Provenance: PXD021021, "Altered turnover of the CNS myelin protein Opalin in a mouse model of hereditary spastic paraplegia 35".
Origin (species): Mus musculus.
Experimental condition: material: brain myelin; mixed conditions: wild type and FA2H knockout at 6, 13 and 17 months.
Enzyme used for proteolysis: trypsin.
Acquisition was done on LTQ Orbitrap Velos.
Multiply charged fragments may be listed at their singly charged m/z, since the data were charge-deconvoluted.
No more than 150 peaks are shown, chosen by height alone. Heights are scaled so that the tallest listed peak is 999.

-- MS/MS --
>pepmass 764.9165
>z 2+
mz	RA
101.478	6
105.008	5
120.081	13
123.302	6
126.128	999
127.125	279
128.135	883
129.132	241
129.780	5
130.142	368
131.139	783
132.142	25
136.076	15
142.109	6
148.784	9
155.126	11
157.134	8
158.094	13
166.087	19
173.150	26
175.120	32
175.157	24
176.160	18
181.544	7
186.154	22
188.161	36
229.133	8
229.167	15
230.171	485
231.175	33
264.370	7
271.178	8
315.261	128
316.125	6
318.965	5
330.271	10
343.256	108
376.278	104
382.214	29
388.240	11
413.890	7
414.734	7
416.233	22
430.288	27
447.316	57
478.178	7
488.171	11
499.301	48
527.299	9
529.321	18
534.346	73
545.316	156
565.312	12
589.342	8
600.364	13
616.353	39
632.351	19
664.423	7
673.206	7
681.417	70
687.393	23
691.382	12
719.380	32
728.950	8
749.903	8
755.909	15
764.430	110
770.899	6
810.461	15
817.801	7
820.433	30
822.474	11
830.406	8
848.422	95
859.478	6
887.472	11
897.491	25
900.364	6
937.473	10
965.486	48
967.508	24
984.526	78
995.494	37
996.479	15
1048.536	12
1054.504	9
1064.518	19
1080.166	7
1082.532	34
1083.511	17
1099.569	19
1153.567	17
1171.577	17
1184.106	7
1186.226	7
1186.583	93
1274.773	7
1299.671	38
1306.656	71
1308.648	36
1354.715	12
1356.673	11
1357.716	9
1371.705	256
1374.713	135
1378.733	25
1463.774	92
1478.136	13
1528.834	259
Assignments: 376.278: y_1 +K[TMT6plex] | 447.316: y_2 +A | 534.346: y_3 +S | 681.417: y_4 +F | 810.461: y_5 +E | 897.491: y_6 +S | 984.526: y_7 +S | 1186.583: y_9 +SN[Deamidated] | 343.256: b_1 +[TMT6plex]-I | 430.288: b_2 +S | 545.316: b_3 +N[Deamidated] | 632.351: b_4 +S | 719.380: b_5 +S | 848.422: b_6 +E | 995.494: b_7 +F | 1082.532: b_8 +S | 1153.567: b_9 +A | 967.508: y_7-NH3 | 830.406: b_6-H2O | 1064.518: b_8-H2O | 315.261: a_1 | 691.382: a_5 | 820.433: a_6 | 755.909: parent-H2O^2+ | 1528.834: parent | 120.081: Imm-F | 230.171: cleaved tag | 126.128: reporter | 127.125: reporter | 128.135: reporter | 129.132: reporter | 130.142: reporter | 131.139: reporter | 132.142: reporter M+1 | 231.175: cleaved tag M+1
Candidate sequences:
1) [TMT6plex]-ISN[Deamidated]SSEFSAK[TMT6plex]	0.99
Mods: a TMT 6/10/11-plex tag on the N-terminus, deamidation on N3 and a TMT 6/10/11-plex tag on K10
Elemental formula: C61[13C]8H111N13[15N]2O23
Calculated monoisotopic mass: 1527.8186 Da
Bond coverage: 9 of 9
Species: Mus musculus
Residues the ladder does not order: none